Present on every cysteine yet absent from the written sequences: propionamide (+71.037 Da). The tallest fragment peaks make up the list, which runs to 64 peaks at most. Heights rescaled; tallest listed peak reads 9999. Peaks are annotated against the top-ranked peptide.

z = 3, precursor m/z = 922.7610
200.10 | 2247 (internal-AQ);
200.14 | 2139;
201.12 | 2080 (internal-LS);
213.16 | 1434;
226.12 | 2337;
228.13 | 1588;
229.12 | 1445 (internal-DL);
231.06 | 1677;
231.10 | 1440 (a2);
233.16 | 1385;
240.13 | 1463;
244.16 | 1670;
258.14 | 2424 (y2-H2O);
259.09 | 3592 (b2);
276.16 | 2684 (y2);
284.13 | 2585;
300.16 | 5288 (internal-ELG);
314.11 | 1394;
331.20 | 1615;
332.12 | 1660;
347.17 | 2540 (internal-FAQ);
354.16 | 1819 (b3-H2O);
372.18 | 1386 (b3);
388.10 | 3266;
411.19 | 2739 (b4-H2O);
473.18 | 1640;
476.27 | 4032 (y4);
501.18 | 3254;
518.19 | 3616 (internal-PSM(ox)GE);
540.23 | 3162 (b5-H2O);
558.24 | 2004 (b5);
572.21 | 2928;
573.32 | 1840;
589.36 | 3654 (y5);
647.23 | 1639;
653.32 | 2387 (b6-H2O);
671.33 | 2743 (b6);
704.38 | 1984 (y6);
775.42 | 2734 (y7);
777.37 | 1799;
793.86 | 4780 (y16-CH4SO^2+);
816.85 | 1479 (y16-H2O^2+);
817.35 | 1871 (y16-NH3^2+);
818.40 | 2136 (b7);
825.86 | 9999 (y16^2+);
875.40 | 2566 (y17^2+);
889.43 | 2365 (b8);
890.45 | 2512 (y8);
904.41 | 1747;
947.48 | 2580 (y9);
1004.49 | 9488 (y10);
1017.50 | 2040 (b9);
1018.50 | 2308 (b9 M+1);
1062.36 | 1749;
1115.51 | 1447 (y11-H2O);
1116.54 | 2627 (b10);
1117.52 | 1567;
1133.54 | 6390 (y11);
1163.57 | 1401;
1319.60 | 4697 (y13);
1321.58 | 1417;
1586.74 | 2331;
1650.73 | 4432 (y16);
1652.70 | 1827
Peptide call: EELGELFAQVPSM(ox)GEEGGDADLSIEK (firm, 99%)
Elemental formula: C117H184N28O47S | Monoisotopic mass: 2765.2589 Da | Intensity explained: 71% | Neutral mass: 2765.261 Da | Residues the ladder does not order: G4-E5, P11-M13, G14-E15, S23-I24, E25-K26

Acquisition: Source species: Homo sapiens. The proteins had been digested by trypsin. The mass spectrometer used was Q Exactive, with HCD as the fragmentation method.